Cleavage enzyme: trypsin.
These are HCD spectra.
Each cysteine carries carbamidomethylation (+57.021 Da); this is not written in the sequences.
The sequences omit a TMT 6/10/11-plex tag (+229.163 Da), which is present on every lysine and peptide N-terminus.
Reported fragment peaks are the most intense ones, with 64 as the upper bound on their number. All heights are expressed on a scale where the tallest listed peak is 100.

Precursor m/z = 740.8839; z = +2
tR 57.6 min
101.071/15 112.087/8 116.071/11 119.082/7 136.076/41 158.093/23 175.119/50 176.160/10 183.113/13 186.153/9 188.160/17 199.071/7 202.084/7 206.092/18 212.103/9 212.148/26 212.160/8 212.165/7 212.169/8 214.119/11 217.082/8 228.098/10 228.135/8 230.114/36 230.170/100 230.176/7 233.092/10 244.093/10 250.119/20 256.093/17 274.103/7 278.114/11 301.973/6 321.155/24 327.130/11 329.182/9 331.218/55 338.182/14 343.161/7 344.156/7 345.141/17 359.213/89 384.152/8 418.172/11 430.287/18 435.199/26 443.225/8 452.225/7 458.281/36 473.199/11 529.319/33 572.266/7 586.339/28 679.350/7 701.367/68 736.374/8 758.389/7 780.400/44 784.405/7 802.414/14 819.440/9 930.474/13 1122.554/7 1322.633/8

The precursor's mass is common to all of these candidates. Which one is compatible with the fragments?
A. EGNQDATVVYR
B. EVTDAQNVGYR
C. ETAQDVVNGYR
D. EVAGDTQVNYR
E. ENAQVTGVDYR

D, EVAGDTQVNYR.

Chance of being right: 0.99
Ion assignments: 101.07 [imm(Q)], 112.09 [imm(R-NH3)], 136.08 [imm(Y)], 158.09 [y(1)-NH3], 175.12 [y(1)], 199.07 [DT-H2O internal], 212.10 [TQ-H2O internal], 214.12 [VN internal], 217.08 [DT internal], 228.14 [QV internal], 230.11 [TQ internal], 230.17 [tag ion], 244.09 [AGD internal], 250.12 [NY-CO internal], 256.09 [GDT-H2O internal], 274.10 [GDT internal], 278.11 [NY internal], 321.16 [y(2)-NH3], 327.13 [DTQ-H2O internal], 329.18 [TQV internal], 331.22 [a(1)], 338.18 [y(2)], 343.16 [VAGD internal], 345.14 [DTQ internal], 359.21 [b(1)], 430.29 [a(2)], 435.20 [y(3)-NH3], 443.23 [TQVN internal], 452.23 [y(3)], 458.28 [b(2)], 529.32 [b(3)], 586.34 [b(4)], 679.35 [y(5)], 701.37 [b(5)], 780.40 [y(6)], 784.41 [b(6)-H2O], 802.41 [b(6)], 930.47 [b(7)], 1122.55 [y(10)]